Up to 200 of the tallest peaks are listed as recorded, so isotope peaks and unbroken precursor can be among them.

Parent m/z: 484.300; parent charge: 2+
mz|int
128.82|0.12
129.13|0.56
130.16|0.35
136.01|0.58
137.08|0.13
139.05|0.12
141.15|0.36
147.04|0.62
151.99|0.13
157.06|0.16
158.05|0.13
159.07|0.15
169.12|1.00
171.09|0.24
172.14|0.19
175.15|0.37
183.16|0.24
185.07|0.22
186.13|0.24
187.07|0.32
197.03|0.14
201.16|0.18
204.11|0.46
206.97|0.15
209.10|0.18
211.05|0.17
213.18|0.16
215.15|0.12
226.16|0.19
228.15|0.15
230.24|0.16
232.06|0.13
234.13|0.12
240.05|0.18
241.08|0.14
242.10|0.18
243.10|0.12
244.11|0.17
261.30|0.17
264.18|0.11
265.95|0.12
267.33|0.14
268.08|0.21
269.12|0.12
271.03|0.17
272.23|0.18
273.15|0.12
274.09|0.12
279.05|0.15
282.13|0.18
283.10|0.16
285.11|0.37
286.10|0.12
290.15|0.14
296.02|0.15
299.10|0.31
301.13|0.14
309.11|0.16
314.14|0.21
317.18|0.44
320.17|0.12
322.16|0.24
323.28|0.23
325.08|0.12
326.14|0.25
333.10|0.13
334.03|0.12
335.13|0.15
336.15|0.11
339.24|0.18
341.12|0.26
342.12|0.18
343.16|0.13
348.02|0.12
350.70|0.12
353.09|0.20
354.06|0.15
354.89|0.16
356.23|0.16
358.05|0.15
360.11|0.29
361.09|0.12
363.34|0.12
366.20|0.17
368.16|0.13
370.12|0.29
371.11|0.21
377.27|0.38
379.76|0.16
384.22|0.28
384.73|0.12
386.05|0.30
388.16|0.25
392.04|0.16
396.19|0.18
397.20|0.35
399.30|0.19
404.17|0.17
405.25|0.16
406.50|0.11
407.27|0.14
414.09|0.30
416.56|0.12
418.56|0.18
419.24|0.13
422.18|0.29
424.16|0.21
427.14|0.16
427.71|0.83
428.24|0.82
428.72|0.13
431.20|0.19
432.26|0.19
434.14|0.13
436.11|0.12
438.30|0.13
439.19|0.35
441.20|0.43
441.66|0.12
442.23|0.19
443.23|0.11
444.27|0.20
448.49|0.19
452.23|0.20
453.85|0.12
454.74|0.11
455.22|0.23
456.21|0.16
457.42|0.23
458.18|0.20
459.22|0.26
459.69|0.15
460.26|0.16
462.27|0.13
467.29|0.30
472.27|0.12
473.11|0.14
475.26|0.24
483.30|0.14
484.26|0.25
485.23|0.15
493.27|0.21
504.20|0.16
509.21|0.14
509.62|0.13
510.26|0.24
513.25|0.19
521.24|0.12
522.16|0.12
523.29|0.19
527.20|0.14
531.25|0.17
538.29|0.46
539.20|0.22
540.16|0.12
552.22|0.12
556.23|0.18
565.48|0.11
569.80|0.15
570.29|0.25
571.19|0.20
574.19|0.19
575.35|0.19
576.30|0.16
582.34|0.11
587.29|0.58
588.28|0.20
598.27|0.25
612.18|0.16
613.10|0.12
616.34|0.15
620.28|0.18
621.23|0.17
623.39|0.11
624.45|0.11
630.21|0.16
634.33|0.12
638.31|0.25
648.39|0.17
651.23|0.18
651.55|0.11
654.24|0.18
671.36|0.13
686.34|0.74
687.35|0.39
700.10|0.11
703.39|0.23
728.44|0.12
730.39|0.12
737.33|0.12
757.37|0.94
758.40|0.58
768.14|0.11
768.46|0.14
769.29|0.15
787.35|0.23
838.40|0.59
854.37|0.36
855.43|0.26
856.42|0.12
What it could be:
  IPAVQAAIGK (99%)
Mods: none
Calculated monoisotopic mass: 966.5862 Da
Explained intensity: 18%
Bonds covered: 9 of 9
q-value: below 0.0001
Protein: Chaperone protein DnaK (dnaK, Q114R4)
Protein's organism: Trichodesmium erythraeum
Annotation:
757.37 y8
427.71 y9^2
686.34 y7
147.04 y1
587.29 y6
758.40 y8 iso1
204.11 y2
317.18 y3
687.35 y7 iso1
854.37 y9
299.10 y3-H2O
459.22 y5
388.16 y4
475.26 prec-H2O^2
588.28 y6 iso1
282.13 b3
211.05 b2
509.21 b5

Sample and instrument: The sample was prepared from Trichodesmium erythraeum IMS101. Experimental condition: strain: IMS101. enzyme=trypsin. Source instrument: Orbitrap Fusion. Low-resolution MS/MS; allow 0.5 m/z on fragment masses.